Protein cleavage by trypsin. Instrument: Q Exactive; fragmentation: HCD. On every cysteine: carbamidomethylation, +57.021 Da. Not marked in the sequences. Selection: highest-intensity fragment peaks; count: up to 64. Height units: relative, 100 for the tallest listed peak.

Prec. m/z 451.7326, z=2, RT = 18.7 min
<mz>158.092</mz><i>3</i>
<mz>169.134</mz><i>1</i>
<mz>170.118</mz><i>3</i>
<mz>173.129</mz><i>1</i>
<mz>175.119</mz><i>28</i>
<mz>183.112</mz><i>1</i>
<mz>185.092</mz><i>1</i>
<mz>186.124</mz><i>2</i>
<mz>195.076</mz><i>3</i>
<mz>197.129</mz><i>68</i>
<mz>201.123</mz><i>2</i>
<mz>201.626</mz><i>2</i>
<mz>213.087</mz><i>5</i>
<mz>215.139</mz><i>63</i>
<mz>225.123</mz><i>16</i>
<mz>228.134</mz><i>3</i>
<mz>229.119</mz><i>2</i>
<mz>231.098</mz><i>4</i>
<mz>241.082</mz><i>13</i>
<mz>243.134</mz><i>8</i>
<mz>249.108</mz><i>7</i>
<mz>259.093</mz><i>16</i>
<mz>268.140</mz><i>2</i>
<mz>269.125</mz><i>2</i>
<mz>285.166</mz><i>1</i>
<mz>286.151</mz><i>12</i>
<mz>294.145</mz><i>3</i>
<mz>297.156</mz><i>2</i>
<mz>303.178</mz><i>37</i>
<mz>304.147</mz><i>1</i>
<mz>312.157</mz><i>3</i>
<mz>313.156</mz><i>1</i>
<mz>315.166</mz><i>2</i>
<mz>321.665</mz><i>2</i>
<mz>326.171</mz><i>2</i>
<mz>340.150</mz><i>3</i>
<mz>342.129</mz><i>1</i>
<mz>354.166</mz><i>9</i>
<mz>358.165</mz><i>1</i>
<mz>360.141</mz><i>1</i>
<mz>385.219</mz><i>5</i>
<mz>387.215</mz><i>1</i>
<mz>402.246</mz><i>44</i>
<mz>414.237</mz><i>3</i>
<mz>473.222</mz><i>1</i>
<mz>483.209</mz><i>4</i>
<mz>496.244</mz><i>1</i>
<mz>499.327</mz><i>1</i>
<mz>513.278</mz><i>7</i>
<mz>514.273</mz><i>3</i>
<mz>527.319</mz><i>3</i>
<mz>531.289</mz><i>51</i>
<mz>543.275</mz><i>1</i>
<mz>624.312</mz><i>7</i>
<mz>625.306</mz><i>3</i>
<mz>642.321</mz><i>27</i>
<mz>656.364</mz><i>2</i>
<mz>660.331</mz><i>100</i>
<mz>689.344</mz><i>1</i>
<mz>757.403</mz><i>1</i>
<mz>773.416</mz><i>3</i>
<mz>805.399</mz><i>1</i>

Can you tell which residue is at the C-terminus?
Arginine [R].

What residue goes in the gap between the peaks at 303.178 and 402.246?
Spacing 99.068 -> valine (V), residue mass 99.068.

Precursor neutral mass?
(m/z − 1.00728) × 2 = 901.451 Da.

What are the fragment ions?
- 660.331: y5
- 215.139: a2
- 531.289: y4
- 402.246: y3
- 303.178: y2
- 175.119: y1
- 642.321: y5-H2O
- 259.093: int(EE)
- 225.123: b2-H2O
- 241.082: int(EE-H2O)
- 286.151: y2-NH3
- 354.166: b3-H2O
- 243.134: b2
- 513.278: y4-H2O
- 385.219: y3-NH3
- 231.098: int(EE-CO)
- 483.209: b4-H2O
- 773.416: y6
- 228.134: int(VQ)
- 158.092: y1-NH3
- 321.665: y5-H2O²⁺
- 201.123: int(EV-CO)
- 229.119: int(EV)
- 285.166: y2-H2O
- 387.215: y6²⁺

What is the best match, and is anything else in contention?
1) EIEEVQR (prob. 99%)

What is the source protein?
Diaminopimelate decarboxylase (lysA, O67262), residues 359 to 365.

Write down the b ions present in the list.
b2.